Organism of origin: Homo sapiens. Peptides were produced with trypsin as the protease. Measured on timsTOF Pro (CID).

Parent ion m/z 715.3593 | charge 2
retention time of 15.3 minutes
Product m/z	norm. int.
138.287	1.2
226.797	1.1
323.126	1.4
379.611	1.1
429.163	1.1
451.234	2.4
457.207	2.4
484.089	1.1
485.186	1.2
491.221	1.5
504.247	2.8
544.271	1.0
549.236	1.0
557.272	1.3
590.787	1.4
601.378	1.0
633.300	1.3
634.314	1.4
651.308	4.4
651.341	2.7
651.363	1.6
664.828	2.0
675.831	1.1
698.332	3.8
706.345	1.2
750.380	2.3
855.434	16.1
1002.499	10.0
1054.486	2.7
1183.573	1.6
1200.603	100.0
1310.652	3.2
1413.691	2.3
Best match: TQPTFGFTVNW[+3.9949]K
Conf.: 0.85
Other possibilities: -
Molecular formula: C67H96N16O19 | Mass error: +0.2 ppm | Species: Gallus gallus | Residues the ladder does not order: P3-T4, G6-F7, T8-V9, N10-K12
Ion assignments:
451.234  y3
557.272  b5-H2O
634.314  y5-NH3
651.308  PTFGFT internal
651.341  y5
664.828  y11++
706.345  precursor-H2O++
855.434  y7
1002.499  y8
1183.573  y10-NH3
1200.603  y10
1310.652  y11-H2O